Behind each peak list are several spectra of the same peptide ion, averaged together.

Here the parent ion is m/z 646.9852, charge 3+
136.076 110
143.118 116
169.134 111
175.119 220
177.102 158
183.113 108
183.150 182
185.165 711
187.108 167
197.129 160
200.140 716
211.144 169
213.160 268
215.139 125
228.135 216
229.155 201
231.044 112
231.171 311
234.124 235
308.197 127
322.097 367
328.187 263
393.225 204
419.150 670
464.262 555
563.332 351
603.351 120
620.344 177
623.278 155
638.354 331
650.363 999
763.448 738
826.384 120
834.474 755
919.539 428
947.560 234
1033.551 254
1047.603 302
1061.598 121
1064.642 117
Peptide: VLDVGC[Glutathione]GAGVLSVAFAR
Confidence: almost certain
PTMs: glutathionylation on C6
Monoisotopic mass: 1937.9339 Da
Intensity explained: 46%
Organism: Escherichia coli
Order not fixed by the main ion series: V1-L2, V4-C6, G7-A8, G9-V10, F15-A16
Fragment matches:
y6 650.363
y7 763.448
a2 185.165
y4 464.262
y9 919.539
y5 563.332
y11 1047.603
b2 213.160
b3 328.187
y1 175.119
internal AGV 228.135
y3 393.225
internal SV 187.108

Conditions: Source organism: Escherichia coli. Spectra were acquired by HCD fragmentation.